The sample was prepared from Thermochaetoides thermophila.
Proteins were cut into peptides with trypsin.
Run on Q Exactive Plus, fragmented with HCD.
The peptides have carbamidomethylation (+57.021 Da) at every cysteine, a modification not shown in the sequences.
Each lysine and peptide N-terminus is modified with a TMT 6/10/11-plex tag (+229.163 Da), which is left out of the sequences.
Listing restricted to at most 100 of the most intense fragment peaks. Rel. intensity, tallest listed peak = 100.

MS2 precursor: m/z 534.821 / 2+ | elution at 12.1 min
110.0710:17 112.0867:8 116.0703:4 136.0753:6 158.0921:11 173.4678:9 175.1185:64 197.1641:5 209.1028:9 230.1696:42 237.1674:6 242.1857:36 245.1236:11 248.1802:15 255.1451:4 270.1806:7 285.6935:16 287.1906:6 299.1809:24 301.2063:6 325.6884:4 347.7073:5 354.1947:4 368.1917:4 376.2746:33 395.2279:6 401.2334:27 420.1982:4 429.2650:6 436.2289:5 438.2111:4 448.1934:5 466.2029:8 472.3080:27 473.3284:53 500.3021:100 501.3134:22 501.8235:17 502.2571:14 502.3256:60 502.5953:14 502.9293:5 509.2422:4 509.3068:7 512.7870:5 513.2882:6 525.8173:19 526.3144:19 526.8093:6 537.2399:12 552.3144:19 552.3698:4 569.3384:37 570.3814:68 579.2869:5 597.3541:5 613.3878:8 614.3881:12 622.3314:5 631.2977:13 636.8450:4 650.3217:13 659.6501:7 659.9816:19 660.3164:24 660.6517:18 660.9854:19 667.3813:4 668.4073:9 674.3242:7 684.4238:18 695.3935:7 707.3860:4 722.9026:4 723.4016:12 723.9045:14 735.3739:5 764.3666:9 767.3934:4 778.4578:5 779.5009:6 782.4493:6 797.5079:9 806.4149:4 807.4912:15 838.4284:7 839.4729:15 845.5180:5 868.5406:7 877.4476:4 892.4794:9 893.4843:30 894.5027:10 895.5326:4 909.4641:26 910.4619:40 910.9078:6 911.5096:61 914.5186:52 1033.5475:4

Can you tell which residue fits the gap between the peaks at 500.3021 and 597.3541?
The observed gap, 97.0520, agrees with the residue mass of proline (P), 97.0528.

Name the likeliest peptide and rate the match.
GNVPPLSR (prob. 0.99)

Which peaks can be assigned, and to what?
175.1185  y1
569.3384  y5
668.4073  y6
782.4493  y7
287.1906  b1
401.2334  b2
500.3021  b3
597.3541  b4
807.4912  b6
158.0921  y1-NH3
245.1236  y2-NH3
552.3144  y5-NH3
472.3080  a3
779.5009  a6
525.8173  prec-H2O++
395.2279  internal-PPLS
112.0867  R-NH3 immonium
230.1696  whole tag
526.3144  prec-H2O++ isotope

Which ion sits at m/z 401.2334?
The signal at m/z 401.2334 is annotated b2: the first 2 residues (GN), charge 1+.